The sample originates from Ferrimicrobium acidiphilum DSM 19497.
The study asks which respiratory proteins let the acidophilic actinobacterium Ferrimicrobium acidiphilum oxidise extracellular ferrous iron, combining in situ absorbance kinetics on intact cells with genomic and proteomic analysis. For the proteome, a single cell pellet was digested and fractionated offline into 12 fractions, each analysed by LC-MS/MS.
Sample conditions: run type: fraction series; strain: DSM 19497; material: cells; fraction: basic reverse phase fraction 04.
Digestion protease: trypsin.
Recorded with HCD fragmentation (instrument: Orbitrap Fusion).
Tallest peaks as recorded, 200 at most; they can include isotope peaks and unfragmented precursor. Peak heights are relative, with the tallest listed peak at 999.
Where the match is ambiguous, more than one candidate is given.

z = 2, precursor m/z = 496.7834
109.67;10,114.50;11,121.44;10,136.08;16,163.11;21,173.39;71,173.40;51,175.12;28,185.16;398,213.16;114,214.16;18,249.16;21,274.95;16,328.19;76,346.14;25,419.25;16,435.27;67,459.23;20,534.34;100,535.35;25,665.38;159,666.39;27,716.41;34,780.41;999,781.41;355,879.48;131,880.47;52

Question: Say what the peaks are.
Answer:
175.12  y1 +R
435.27  y3 +IF
534.34  y4 +V
665.38  y5 +M
780.41  y6 +D
879.48  y7 +V
213.16  b2 +LV
328.19  b3 +D
459.23  b4 +M
185.16  a2
346.14  int. VDM
214.16  b2 13C
535.35  y4 13C
666.39  y5 13C
781.41  y6 13C
880.47  y7 13C

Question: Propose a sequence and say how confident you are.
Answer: {"LVDMVIFR": "confident"}